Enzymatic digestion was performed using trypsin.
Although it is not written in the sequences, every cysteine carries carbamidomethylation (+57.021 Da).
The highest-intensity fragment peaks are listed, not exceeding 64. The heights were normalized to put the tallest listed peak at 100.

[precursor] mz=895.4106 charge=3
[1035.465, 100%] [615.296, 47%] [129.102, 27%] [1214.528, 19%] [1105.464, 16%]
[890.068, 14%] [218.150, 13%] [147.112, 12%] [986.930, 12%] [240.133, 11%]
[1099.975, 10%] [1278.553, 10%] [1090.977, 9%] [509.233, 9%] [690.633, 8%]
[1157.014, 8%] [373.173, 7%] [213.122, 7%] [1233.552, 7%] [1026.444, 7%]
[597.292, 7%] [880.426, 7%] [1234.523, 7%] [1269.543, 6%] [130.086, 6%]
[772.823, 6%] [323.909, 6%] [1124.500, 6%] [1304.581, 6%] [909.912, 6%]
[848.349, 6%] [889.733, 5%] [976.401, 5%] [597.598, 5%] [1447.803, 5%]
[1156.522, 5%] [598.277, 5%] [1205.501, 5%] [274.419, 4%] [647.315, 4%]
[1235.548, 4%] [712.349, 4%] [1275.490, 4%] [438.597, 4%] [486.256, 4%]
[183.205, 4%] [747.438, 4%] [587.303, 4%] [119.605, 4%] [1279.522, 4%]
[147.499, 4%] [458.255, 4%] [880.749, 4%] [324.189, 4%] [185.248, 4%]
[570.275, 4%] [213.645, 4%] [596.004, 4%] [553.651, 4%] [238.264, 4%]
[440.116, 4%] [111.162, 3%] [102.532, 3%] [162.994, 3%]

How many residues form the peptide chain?
23 residues long.

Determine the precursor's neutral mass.
It comes to 2683.210 Da, via (m/z − 1.00728) × 3.

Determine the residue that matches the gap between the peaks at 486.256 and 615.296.
Delta = 129.040; match: glutamate (E) (residue mass 129.043).

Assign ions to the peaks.
mz,ion
147.11,y1 +K
218.15,y2 +A
848.35,y7
976.40,y8 +Q
1105.46,y9 +E
1233.55,y10 +K
1304.58,y11 +A
986.93,y17++
1035.47,y18++ +P
1099.98,y19++ +E
1156.52,y20++ +L
1278.55,y22++ +ED
373.17,b3 +KED
486.26,b4 +L
615.30,b5 +E
712.35,b6 +P
880.43,b8 +PA
1269.54,b22++
129.10,y1-H2O
130.09,y1-NH3
772.82,y13-NH3++
1026.44,y18-H2O++
1090.98,y19-H2O++
1205.50,y21-NH3++
240.13,b2-H2O
597.29,b5-H2O
598.28,b5-NH3
909.91,b16-H2O++
458.26,a4
587.30,a5
889.73,precursor-NH3+++
509.23,PPAQD internal
890.07,precursor-NH3+++ M+1
1157.01,y20++ M+1

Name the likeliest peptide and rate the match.
KEDLEPPAQDQEAKEQEENEEAK (secure, 99%)

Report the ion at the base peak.
mz=1035.465; ion=y18++; description=the last 18 residues (PPAQDQEAKEQEENEEAK), charge 2+

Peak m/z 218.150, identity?
Assignment for m/z 218.150: y2, i.e. the last 2 residues (AK), charge 1+.

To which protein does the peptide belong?
Gamma-synuclein (Sncg, Q9Z0F7), residues 97 to 119.

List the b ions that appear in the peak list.
b3, b4, b5, b6, b8 and b22.